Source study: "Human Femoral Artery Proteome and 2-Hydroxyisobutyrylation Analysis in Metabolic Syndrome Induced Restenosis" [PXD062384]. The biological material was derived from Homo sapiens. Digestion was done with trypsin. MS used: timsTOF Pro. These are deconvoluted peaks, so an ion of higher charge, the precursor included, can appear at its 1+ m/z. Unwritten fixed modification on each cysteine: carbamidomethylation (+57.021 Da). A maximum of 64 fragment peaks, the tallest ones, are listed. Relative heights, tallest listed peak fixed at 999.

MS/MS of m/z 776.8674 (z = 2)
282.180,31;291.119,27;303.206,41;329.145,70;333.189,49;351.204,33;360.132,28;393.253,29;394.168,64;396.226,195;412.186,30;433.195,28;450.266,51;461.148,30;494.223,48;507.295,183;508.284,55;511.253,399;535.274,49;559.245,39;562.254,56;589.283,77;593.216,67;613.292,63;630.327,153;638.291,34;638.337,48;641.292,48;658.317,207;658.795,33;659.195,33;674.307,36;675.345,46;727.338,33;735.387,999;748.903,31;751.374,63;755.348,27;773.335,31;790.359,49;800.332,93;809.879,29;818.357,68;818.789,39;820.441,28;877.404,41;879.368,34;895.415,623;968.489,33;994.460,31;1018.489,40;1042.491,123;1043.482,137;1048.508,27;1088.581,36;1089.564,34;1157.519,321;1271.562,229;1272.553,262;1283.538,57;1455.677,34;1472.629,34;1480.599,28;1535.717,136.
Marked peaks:
303.206 y3 +GVK
507.295 y5 +GF
638.337 y6 +M
735.387 y7 +P
895.415 y8 +C
1042.491 y9 +F
1157.519 y10 +D
1271.562 y11 +N
282.180 b3 +(+26.02)-VGV
396.226 b4 +N
511.253 b5 +D
658.317 b6 +F
818.357 b7 +C
494.223 b5-NH3
641.292 b6-NH3
630.327 a6
790.359 a7
329.145 int(VND)
433.195 int(PMGF)
589.283 int(PMGFGV)
Potential peptides:
1. (+26.02)-VGVNDFCPMGFGVK (favoured, 75%)
2. something else (outside chance, 25%)